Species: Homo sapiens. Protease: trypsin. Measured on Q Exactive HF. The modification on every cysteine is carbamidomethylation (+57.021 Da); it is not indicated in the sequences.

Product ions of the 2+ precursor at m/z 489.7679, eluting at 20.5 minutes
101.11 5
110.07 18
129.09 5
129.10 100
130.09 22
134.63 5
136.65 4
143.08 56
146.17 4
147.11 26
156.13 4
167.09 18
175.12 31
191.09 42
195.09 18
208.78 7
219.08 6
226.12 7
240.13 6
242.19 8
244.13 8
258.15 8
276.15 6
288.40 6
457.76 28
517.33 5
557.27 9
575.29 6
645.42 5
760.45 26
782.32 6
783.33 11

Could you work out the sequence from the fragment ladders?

For precursor m/z 489.7679 and charge 2+: neutral mass 977.521 Da.

y ions: C-terminus first, starting mass water plus a proton (19.018):
y1 147.11: +128.09 = K
y2 276.15: +129.04 = E
y4 517.33: +241.18 = maybe K + L/I; order not shown
y5 645.42: +128.09 = K
y6 760.45: +115.03 = D
Step from the final y ion to the whole peptide (MH+): 218.08 = maybe A + M(+15.99), or M + S; order not shown

Series: b; read from: N-terminus; start: a proton (1.007):
b2 219.08: +218.07 = maybe A + M(+15.99), or M + S; order not shown
b? 575.29: +356.21 = a gap of unknown composition
Last b -> MH+ - H2O (whole peptide): 385.23 = a gap of unknown composition

Between the cleavages of b 575.29 and y 517.33, by the precursor mass: 113.08 = L/I
Between the cleavages of b 575.29 and y 276.15, by the precursor mass: 128.10 = K

From these steps alone: <gap 218.07>DKLKEK. Any L could be I.

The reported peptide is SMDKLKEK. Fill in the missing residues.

218.07 = SM (calculated 218.073)
The whole peptide comes to 977.522 Da, against 977.521 measured.

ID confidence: almost certain
Fragment ions: imm K 101.11, y1-H2O 129.10, y1-NH3 130.09, y1 147.11, a2 191.09, b2 219.08, y2-H2O 258.15, y2 276.15, y4 517.33, b5-H2O 557.27, b5 575.29, y5 645.42, y6 760.45